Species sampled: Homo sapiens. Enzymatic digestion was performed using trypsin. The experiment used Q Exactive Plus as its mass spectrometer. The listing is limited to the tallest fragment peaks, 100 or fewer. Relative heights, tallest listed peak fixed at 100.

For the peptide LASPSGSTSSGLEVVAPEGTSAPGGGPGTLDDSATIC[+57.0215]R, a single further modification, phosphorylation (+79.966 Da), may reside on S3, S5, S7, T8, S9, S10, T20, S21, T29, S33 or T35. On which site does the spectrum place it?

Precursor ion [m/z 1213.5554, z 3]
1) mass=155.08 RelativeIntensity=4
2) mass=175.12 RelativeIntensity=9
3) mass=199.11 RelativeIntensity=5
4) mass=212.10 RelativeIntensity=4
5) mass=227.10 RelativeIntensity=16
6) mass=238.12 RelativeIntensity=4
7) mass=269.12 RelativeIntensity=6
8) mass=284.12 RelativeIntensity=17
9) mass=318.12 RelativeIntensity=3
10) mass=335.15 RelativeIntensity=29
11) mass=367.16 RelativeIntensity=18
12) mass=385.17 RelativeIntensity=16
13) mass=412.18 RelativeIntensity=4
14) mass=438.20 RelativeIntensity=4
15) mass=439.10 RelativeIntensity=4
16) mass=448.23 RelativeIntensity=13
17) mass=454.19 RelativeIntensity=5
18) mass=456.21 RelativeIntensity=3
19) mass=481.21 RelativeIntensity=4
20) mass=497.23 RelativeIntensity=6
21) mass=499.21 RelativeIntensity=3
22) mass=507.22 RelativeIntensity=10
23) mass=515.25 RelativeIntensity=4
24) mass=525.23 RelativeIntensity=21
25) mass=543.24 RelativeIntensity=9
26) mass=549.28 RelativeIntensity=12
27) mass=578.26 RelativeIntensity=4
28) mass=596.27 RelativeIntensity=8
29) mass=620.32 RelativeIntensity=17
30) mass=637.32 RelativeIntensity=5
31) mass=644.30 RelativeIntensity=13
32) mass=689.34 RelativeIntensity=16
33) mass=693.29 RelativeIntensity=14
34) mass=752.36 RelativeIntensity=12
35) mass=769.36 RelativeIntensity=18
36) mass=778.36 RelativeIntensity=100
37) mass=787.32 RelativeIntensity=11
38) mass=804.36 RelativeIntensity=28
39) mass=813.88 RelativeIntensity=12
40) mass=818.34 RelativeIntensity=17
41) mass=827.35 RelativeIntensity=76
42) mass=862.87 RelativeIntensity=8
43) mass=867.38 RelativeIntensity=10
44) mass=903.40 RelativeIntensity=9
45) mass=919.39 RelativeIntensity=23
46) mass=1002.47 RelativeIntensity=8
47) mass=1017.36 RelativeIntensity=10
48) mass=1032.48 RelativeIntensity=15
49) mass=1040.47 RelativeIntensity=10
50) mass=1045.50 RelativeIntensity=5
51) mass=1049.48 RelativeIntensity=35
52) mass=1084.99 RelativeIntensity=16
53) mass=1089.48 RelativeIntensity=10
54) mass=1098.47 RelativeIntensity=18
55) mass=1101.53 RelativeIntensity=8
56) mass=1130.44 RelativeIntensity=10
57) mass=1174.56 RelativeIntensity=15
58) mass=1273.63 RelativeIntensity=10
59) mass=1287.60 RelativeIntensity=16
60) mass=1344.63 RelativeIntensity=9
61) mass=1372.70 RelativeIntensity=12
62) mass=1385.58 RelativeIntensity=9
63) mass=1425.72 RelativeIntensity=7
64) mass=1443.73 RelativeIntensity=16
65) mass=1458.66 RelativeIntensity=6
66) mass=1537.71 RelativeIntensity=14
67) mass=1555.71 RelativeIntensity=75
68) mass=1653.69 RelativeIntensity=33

The modification is on S33: LASPSGSTSSGLEVVAPEGTSAPGGGPGTLDDS[+79.9663]ATIC[+57.0215]R. Compatible with y4 at 549.28 and y5 at 620.32: S33. Not compatible: T35. The assignment to S33 agrees with y6 at 787.32, y8 at 1017.36 and y9 at 1130.44, while the assignment to T29 does not. Checked against y12^2+ at 693.29, y16^2+ at 827.35 and y16 at 1653.69: S33 fits, no fit for S21.

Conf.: 0.99
Peaks accounted for:
ion	m/z
int PG	155.08
y1	175.12
int PE-CO	199.11
int PGG	212.10
int PE	227.10
int PGGG	269.12
int PEG	284.12
y2-NH3	318.12
y2	335.15
int PEGT	385.17
y3	448.23
int PEGTSA	543.24
y4	549.28
y5	620.32
y12-H3PO4^2+	644.30
y6-H3PO4	689.34
y12^2+	693.29
y16-H3PO4^2+	778.36
y6	787.32
y7-H3PO4	804.36
y17-H3PO4^2+	813.88
y16-H2O^2+	818.34
y16^2+	827.35
y17^2+	862.87
y8-H3PO4	919.39
y8	1017.36
y9-H3PO4	1032.48
b12	1045.50
y22-H3PO4^2+	1049.48
y23-H3PO4^2+	1084.99
y22^2+	1098.47
y9	1130.44
b13	1174.56
b14	1273.63
y12-H3PO4	1287.60
y13-H3PO4	1344.63
b15	1372.70
y12	1385.58
b16-H2O	1425.72
b16	1443.73
y15-H3PO4	1458.66
y16-H3PO4	1555.71
y16	1653.69